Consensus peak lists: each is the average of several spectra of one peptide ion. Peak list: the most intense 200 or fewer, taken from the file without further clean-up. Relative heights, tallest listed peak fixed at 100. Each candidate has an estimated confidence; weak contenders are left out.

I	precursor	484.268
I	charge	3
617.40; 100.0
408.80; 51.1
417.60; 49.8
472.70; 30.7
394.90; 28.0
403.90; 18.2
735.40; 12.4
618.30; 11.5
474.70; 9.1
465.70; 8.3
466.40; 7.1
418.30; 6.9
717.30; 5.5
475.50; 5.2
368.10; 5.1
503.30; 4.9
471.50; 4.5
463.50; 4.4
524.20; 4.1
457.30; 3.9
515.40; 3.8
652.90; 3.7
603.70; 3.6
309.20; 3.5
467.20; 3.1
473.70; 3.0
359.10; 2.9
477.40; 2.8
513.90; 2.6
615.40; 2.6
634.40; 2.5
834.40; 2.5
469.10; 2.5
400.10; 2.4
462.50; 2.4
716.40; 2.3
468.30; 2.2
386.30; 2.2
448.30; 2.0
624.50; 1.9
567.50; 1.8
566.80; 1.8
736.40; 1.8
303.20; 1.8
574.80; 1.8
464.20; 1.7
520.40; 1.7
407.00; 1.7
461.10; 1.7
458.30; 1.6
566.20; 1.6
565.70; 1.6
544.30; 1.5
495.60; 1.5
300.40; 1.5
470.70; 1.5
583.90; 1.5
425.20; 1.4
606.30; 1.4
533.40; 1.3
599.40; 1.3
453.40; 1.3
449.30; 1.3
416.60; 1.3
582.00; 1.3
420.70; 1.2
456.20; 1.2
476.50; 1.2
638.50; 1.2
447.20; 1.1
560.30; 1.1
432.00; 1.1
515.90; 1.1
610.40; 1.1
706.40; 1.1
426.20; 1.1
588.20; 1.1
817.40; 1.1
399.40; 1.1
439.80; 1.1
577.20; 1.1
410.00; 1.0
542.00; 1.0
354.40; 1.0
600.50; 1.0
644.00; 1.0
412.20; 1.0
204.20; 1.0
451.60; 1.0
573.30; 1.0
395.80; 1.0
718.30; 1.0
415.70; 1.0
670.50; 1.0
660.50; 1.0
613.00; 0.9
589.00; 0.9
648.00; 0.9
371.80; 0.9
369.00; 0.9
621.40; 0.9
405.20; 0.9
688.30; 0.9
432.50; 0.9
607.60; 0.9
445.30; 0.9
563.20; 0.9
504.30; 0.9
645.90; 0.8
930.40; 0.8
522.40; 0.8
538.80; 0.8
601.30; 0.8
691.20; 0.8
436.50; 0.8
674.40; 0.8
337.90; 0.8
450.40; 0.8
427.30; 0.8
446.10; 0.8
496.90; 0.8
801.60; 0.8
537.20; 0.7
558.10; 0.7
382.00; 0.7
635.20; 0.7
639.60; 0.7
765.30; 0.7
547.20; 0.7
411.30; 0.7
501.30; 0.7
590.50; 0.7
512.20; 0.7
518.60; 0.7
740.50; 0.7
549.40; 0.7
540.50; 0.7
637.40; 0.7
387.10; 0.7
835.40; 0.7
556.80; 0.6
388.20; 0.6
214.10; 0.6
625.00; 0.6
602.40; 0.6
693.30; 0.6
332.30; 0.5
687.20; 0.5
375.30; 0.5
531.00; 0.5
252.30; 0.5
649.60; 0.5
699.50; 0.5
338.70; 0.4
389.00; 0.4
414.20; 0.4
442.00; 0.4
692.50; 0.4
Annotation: 309.20 [y(6)^2+], 368.10 [b(6)^2+], 386.30 [y(4)-H2O], 387.10 [y(4)-H2O M+1], 408.80 [b(7)-H2O^2+ or y(8)^2+], 417.60 [b(7)^2+], 465.70 [b(8)-H2O^2+], 474.70 [b(8)^2+], 524.20 [b(9)^2+], 617.40 [y(6)], 618.30 [y(6) M+1], 634.40 [b(5)], 716.40 [y(7)], 735.40 [b(6)], 736.40 [b(6) M+1], 834.40 [b(7)], 835.40 [b(7) M+1]
Peptide call: KYDINTVNVTVGK (confidence 0.99)
PTMs: none
Molecular formula: C64H107N17O21
Intensity explained: 50%
Bonds covered: 5 of 12
Protein: Alpha-aminoadipic semialdehyde synthase, mitochondrial (Aass, A2VCW9)
Residues: 523-535

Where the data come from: Species sampled: Rattus norvegicus. Fragmentation was carried out by CID. MS2 resolution: low (0.5 m/z tolerance).